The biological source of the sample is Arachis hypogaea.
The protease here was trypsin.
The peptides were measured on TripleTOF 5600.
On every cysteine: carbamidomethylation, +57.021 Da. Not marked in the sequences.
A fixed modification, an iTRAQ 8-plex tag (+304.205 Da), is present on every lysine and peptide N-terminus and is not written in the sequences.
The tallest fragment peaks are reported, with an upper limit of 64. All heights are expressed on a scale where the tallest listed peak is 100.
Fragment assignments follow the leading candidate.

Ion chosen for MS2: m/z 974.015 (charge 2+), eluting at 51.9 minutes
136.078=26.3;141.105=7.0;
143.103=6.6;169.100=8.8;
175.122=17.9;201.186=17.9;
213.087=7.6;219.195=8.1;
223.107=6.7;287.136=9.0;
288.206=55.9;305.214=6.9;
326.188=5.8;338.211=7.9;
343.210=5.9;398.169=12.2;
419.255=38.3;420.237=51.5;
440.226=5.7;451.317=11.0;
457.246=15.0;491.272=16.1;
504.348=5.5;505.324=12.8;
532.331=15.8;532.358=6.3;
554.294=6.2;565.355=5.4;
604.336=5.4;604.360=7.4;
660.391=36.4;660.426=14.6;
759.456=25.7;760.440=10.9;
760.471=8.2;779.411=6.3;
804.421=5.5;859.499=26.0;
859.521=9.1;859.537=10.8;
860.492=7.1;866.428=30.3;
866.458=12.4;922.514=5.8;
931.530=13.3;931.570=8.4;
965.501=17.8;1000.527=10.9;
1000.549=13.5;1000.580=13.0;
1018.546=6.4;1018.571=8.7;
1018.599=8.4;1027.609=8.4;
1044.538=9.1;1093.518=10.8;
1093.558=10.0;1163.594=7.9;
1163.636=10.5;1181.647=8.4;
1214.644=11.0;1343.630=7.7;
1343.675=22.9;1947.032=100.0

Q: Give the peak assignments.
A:
- y(1), 175.122
- y(3), 343.210
- b(1), 420.237
- y(4)-17, 440.226
- y(4), 457.246
- b(2), 491.272
- b(3), 604.360
- b(5), 804.421
- precursor-17(2+), 965.501
- y(9), 1044.538
- y(11), 1214.644
- y(12), 1343.675
- precursor, 1947.032

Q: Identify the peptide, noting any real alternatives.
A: DAIEAVTLMIENPAR, 99%
Likely also present: NLQVTASYPDGQSYQVSYNVDLR, charge 3, m/z 974.48; its peaks: b(2) 532.331, b(3) 660.391, b(4) 759.456, y(7) 866.428, b(7) 1018.571, y(9) 1093.558